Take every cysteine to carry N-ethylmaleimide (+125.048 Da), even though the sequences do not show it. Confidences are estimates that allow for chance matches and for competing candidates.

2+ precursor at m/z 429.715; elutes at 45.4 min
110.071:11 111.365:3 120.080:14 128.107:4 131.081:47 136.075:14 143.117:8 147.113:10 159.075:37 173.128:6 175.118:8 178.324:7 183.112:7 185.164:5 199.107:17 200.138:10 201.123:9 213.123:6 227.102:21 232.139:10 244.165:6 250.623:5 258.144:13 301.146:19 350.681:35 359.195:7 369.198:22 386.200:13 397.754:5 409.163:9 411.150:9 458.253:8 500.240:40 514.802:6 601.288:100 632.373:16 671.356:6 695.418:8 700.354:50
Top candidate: SAVTMHGR
Assignment confidence: 99%
Formula: C34H59N13O11S
Explained intensity: 69%
Stretches of unproven order: none
Ions assigned: imm H at 110.071, a2 at 131.081, b2 at 159.075, internal VT-CO at 173.128, y1 at 175.118, internal VT-H2O at 183.112, internal VT at 201.123, y2 at 232.139, y4++ at 250.623, b3 at 258.144, y5++ at 301.146, y6++ at 350.681, b4 at 359.195, y3 at 369.198, y7++ at 386.200, y4 at 500.240, y5 at 601.288, y6 at 700.354

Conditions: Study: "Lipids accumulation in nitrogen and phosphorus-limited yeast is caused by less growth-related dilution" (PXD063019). Species in the dataset: Yarrowia lipolytica and Rhodotorula toruloides. Proteolysis: trypsin. The technique used to fragment the peptides was HCD.